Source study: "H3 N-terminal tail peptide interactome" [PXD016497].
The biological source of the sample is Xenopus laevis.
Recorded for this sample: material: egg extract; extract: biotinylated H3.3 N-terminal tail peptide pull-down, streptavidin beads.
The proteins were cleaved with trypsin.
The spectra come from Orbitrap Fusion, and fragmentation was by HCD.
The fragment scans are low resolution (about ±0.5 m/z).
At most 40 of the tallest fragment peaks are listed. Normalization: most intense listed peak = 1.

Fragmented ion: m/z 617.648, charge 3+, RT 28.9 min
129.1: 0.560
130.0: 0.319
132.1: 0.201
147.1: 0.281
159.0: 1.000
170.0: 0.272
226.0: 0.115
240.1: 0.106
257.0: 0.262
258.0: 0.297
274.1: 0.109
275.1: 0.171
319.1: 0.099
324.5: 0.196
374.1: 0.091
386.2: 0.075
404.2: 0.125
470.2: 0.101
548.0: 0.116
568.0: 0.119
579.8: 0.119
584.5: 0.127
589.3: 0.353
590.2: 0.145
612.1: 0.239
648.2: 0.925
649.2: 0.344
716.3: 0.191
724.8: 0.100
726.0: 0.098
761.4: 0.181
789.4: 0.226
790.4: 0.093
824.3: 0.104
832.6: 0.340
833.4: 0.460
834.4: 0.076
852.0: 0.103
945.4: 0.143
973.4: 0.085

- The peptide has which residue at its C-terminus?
  It is lysine (K).

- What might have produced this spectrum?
  WSEQTSKDKLPFEQK (0.99)

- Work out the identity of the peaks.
  y1-H2O at 129.1 | y1 at 147.1 | W immonium at 159.0 | y2-NH3 at 258.0 | b2 at 274.1 | y2 at 275.1 | y3-H2O at 386.2 | y3 at 404.2 | y5 at 648.2 | y5 isotope at 649.2 | y12^2 or b12^2 at 724.8 | y6 at 761.4 | y13^2 or b13^2 at 789.4 | y14^2 at 833.4 | b8-NH3 at 945.4

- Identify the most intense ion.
  Peak m/z 159.0 -> W immonium: the immonium ion of tryptophan.

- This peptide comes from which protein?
  High mobility group protein B2 (Q8AVU3), residues 134 to 148; the same sequence is also encoded elsewhere (other genes: 1).

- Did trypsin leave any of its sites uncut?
  2 altogether: after K7 and K9.

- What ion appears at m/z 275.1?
  Identity of m/z 275.1: y2 - the last 2 residues (QK), charge 1+.